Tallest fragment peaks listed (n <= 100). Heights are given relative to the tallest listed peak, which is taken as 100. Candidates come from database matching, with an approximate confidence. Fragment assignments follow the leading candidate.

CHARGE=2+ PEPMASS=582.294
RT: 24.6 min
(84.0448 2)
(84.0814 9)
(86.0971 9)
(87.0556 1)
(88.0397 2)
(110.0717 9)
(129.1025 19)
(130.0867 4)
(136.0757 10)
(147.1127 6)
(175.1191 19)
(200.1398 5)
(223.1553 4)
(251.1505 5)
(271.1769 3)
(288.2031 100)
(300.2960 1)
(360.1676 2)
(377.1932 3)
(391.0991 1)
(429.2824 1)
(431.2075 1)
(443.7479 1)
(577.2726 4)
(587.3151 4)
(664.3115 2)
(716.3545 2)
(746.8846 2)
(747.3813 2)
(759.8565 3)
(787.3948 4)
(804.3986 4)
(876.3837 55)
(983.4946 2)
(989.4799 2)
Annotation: y1 +R = 175.1191; y2 +L = 288.2031; y5 +SPD = 587.3151; y6 +E = 716.3545; y7 +A = 787.3948; b3 +YGR = 377.1932; b5 +AE = 577.2726; b6 +S = 664.3115; b8 +PD = 876.3837; y2-NH3 = 271.1769; y9-NH3 = 983.4946; b3-NH3 = 360.1676; b4-NH3 = 431.2075; imm(E-H2O) = 84.0448; imm(L/I) = 86.0971; imm(D) = 88.0397; imm(Y) = 136.0757
ID: YGRAESPDLR 99%
Modified residues: none
Formula: C49H78N16O17
Explained intensity: 74%
Protein: Pre-mRNA 3'-end-processing factor FIP1 (Fip1l1, Q9D824)
Position in protein: 275-284
Observed mass: 1162.573 Da
Order taken from the database: Y1-R3, P7-D8

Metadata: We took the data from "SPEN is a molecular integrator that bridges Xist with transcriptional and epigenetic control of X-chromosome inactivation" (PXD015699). Sample source (organism): Mus musculus. Experimental condition: material: nuclear extract; extract: GFP-trap immunoprecipitate. For digestion, trypsin was used. Mass spectrometer Q Exactive HF-X, fragmentation HCD.